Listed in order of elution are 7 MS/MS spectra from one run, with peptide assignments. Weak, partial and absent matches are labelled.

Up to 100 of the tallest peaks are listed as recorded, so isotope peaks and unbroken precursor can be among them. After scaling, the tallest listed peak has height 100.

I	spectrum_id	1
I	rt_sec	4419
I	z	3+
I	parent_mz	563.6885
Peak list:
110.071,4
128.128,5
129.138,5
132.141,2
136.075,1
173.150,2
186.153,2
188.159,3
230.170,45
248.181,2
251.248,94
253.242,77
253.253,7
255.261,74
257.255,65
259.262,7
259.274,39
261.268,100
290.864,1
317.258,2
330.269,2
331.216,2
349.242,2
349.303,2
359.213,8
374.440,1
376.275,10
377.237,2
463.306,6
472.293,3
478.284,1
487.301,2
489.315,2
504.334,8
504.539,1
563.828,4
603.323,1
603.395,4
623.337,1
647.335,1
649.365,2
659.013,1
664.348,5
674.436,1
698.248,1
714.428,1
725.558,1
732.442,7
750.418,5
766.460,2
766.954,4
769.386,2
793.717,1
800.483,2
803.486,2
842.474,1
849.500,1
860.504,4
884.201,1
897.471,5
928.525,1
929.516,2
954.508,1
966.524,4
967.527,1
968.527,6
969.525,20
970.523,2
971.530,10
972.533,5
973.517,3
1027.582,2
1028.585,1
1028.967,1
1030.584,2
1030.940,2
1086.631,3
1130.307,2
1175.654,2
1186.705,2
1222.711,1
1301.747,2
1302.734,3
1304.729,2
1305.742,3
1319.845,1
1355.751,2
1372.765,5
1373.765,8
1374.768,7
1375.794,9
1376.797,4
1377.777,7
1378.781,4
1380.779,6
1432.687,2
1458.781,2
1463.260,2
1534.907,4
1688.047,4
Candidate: [TMT6plex]-ELK[TMT6plex]QEVQK[TMT6plex]
Assignment confidence: high, 90%
Modifications: a TMT 6/10/11-plex tag on the N-terminus, a TMT 6/10/11-plex tag on K3 and a TMT 6/10/11-plex tag on K8
Species: Mytilus galloprovincialis
Neutral mass: 1688.044 Da
Labelled peaks:
128.128  reporter
129.138  reporter
230.170  intact tag
331.216  a1
359.213  b1
376.275  y1
472.293  b2
487.301  y2-NH3
504.334  y2
603.395  y3
714.428  y4-H2O
732.442  y4
860.504  y5

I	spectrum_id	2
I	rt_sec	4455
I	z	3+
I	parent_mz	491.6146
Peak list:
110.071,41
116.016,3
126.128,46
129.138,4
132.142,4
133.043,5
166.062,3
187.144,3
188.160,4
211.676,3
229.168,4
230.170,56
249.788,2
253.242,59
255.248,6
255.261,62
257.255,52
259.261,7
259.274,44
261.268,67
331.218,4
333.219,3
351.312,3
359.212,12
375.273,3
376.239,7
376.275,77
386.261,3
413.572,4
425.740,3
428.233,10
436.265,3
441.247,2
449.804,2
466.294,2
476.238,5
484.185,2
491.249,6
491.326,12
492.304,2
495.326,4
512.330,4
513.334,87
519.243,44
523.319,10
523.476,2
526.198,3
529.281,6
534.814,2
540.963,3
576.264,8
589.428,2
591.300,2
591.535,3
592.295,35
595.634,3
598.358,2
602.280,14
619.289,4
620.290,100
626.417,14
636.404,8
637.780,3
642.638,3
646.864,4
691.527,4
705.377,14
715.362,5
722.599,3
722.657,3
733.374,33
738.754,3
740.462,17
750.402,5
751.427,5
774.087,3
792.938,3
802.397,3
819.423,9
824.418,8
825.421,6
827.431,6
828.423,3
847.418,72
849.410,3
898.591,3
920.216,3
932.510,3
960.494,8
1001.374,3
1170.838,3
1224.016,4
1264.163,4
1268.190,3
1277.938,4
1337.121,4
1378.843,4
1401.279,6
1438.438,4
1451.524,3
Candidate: [TMT6plex]-EC[Carbamidomethyl]TINIHK[TMT6plex]
Assignment confidence: very high, 99%
Modifications: a TMT 6/10/11-plex tag on the N-terminus, carbamidomethylation on C2 and a TMT 6/10/11-plex tag on K8
Neutral mass: 1471.822 Da
Labelled peaks:
110.071  Imm-H
126.128  reporter
129.138  reporter
133.043  Imm-C(cam)
230.170  intact tag
331.218  a1
359.212  b1
376.275  y1
495.326  y2-H2O
513.334  y2
519.243  b2
592.295  a3
602.280  b3-H2O
620.290  b3
626.417  y3
705.377  a4
715.362  b4-H2O
733.374  b4
740.462  y4
819.423  a5
847.418  b5
932.510  a6
960.494  b6

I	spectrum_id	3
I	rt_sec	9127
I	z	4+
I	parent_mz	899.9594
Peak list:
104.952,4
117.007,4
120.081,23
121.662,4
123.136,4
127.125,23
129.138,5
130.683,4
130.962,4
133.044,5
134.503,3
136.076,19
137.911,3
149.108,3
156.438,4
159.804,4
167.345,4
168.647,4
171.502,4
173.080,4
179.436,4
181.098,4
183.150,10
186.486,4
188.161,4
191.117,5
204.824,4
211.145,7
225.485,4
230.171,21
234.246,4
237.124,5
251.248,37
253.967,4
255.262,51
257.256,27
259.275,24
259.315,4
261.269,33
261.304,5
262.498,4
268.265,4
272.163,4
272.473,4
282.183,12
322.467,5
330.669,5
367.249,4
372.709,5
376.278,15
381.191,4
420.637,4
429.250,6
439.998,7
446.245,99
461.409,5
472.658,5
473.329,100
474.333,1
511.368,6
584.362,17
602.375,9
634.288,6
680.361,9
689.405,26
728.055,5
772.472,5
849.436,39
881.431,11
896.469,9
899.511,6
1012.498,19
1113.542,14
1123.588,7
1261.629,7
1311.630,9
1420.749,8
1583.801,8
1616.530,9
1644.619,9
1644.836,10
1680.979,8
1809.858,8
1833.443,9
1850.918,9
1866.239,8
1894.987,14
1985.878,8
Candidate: [TMT6plex]-TDPHSNPEK[TMT6plex]IDDTFPLAFTYC[Carbamidomethyl]SEPK[TMT6plex]
Assignment confidence: high, 90%
Modifications: a TMT 6/10/11-plex tag on the N-terminus, a TMT 6/10/11-plex tag on K9, carbamidomethylation on C21 and a TMT 6/10/11-plex tag on K25
Species: Mytilus galloprovincialis
Neutral mass: 3595.808 Da
Labelled peaks:
120.081  Imm-F
127.125  reporter
129.138  reporter
133.044  Imm-C(cam)
136.076  Imm-Y
183.150  internal PL-CO
211.145  internal PL
230.171  intact tag
282.183  internal PLA
376.278  y1
429.250  internal FPLA
446.245  b2
473.329  y2
474.333  y2 isotope
584.362  y3-H2O
602.375  y3
680.361  b4
689.405  y4
849.436  y5
881.431  b6
1012.498  y6
1113.542  y7

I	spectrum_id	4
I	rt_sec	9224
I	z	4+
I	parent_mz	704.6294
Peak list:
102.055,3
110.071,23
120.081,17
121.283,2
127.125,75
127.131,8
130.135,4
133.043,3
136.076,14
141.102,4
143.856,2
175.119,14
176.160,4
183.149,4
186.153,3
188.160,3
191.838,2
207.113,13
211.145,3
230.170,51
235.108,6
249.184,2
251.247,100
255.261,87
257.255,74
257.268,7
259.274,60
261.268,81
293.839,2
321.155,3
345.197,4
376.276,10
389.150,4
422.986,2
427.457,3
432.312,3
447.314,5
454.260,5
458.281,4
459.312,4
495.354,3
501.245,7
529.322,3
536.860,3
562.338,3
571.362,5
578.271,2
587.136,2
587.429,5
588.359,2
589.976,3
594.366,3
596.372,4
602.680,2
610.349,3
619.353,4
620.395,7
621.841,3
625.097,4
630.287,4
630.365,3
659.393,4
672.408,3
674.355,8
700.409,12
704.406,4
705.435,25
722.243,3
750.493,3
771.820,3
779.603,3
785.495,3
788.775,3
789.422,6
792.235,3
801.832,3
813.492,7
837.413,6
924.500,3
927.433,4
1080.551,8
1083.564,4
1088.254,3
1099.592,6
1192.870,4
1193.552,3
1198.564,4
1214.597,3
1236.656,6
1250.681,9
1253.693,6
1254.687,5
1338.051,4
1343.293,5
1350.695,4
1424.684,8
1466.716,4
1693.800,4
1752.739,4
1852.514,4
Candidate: [TMT6plex]-K[TMT6plex]YVIC[Carbamidomethyl]DLDDFTK[TMT6plex]EYYR
Assignment confidence: high, 90%
Modifications: a TMT 6/10/11-plex tag on the N-terminus, a TMT 6/10/11-plex tag on K1, carbamidomethylation on C5 and a TMT 6/10/11-plex tag on K12
Neutral mass: 2814.488 Da
Labelled peaks:
102.055  Imm-E
120.081  Imm-F
127.125  reporter
127.131  reporter
130.135  reporter
133.043  Imm-C(cam)
136.076  Imm-Y
175.119  y1
230.170  intact tag
321.155  y2-NH3
501.245  y3
587.429  b1
610.349  b6-H2O++
619.353  b6++
630.287  y4
750.493  b2
927.433  y12++
1350.695  y8

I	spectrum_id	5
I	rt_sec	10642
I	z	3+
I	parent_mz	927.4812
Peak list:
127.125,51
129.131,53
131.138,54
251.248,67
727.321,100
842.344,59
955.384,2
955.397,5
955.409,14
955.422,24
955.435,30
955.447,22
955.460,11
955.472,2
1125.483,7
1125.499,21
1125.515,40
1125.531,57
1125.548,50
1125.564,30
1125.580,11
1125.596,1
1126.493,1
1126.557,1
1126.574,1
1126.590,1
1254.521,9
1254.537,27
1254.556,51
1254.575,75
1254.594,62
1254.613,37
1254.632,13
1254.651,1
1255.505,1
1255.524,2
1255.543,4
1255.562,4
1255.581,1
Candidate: [TMT6plex]-LRPGELIC[Carbamidomethyl]GSTIEGILDQC[Carbamidomethyl]TYR
Assignment confidence: low, 60%
Lower-ranked matches: something else - low, 40%
Neutral mass: 2779.422 Da
Labelled peaks:
127.125  reporter
129.131  reporter
131.138  reporter
727.321  y5
842.344  y6
955.435  y7
1125.531  y9
1254.575  y10

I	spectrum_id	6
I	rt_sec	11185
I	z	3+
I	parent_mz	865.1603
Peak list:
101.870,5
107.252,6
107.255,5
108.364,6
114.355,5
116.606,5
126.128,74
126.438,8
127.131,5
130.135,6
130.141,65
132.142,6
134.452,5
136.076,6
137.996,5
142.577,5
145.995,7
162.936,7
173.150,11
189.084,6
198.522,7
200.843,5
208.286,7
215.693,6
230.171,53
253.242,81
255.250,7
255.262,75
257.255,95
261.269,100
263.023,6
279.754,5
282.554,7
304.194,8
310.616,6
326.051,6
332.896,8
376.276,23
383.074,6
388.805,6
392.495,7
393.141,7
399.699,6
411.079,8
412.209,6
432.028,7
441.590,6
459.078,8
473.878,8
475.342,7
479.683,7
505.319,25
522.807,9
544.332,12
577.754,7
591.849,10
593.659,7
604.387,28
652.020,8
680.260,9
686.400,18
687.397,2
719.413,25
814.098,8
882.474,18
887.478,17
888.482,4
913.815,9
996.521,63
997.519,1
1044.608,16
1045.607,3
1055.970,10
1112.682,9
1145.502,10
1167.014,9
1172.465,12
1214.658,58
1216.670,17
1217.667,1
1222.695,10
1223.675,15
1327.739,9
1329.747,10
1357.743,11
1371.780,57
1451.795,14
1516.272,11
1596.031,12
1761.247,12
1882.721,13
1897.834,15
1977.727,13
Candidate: [TMT6plex]-ENVK[TMT6plex]DVIDLINYDVEK[TMT6plex]
Assignment confidence: very high, 99%
Modifications: a TMT 6/10/11-plex tag on the N-terminus, a TMT 6/10/11-plex tag on K4 and a TMT 6/10/11-plex tag on K16
Neutral mass: 2592.459 Da
Labelled peaks:
126.128  reporter
127.131  reporter
130.135  reporter
130.141  reporter
136.076  Imm-Y
230.171  intact tag
376.276  y1
393.141  internal NYD
505.319  y2
522.807  b5++
544.332  a3
604.387  y3
686.400  b8++
719.413  y4
882.474  y5
996.521  y6
997.519  y6 isotope
1044.608  b5
1045.607  b5 isotope
1222.695  y8
1371.780  b8

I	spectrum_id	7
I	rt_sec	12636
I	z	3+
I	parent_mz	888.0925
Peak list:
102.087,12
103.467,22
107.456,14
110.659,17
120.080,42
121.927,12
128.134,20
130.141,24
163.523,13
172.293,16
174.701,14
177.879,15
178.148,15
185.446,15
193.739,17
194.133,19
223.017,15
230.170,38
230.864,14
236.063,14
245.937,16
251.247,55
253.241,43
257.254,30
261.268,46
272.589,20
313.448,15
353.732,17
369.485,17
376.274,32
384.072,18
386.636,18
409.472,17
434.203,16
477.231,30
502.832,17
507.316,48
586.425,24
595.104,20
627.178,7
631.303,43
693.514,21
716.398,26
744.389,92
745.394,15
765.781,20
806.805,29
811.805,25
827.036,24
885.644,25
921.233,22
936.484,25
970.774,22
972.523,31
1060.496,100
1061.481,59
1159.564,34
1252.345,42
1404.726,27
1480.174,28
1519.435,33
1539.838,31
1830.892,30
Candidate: [TMT6plex]-SC[Carbamidomethyl]PGISNDVFEDLM[Oxidation]DVMMK[TMT6plex]
Assignment confidence: low, 50%
Lower-ranked matches: [TMT6plex]-SC[Carbamidomethyl]PGISNDVFEDLMDVM[Oxidation]MK[TMT6plex] - low, 40%
The fragments leave the site open.
Species: Mytilus galloprovincialis
Neutral mass: 2661.256 Da
Labelled peaks (best match):
120.080  Imm-F
128.134  reporter
130.141  reporter
230.170  intact tag
376.274  y1
477.231  b2
507.316  y2
631.303  b4
716.398  a5
744.389  b5
745.394  b5 isotope
1060.496  b8
1159.564  b9

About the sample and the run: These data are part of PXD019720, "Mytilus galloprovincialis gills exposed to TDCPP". Biological source: Mytilus galloprovincialis. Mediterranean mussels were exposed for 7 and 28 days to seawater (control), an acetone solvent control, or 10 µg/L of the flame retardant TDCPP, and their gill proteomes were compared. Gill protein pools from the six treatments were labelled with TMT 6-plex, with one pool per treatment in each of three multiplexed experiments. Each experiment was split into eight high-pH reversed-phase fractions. Gill proteins extracted in urea/thiourea/CHAPS, pooled (4 gills), acetone-precipitated, reduced, alkylated, trypsin-digested, TMT6plex-labelled, high-pH reversed-phase fractionated (8 fractions); nanoLC-MS/MS on an LTQ Orbitrap Elite. Recorded for this sample: run type: fraction series; material: gills; mixed conditions: control, solvent control (acetone) and TDCPP 10 µg/L at 7 and 28 days; extract: high pH reversed-phase peptide fraction; fraction: fraction 5. Proteolysis: trypsin. Run on LTQ Orbitrap Elite.